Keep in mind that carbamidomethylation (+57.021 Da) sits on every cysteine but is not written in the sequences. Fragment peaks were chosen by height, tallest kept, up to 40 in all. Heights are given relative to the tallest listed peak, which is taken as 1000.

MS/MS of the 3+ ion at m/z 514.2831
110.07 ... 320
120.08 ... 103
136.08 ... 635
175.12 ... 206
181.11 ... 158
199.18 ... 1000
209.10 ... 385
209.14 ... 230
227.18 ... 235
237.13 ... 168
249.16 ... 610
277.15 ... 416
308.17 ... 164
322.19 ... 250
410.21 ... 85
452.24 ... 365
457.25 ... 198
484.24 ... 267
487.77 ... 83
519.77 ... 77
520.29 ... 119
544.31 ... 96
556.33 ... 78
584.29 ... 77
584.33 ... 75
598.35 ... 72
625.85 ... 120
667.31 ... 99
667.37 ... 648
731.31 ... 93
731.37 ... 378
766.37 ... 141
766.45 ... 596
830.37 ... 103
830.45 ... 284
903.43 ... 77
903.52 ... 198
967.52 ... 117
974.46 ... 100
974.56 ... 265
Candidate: LLYLAHVFYVM(ox)R 0.90
Chemical formula: C75H113N17O16S; Error: +0.2 ppm; Matched intensity: 39%; Source protein: Gap junction alpha-1 protein (GJA1, P17302); Protein positions: 90-101; Species: Homo sapiens; Measured neutral mass: 1539.827 Da; Residues the ladder does not order: Y3-A5, H6-M11
Peak identities:
* 110.07 = immonium H
* 120.08 = immonium F
* 136.08 = immonium Y
* 175.12 = y1
* 199.18 = a2
* 227.18 = b2
* 308.17 = internal-AHV
* 322.19 = internal-LAH
* 410.21 = internal-VFY
* 452.24 = y7-CH4SO^2+
* 484.24 = y7^2+
* 520.29 = y4-CH4SO

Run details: Origin (species): Homo sapiens. Experimental condition: clinical group: histologically normal; time: adult; material: adrenal gland; extract: SDS-PAGE gel protein fractionation; method: gel fractionation, LTQ Orbitrap Elite; fraction: 23. Fragmentation = HCD.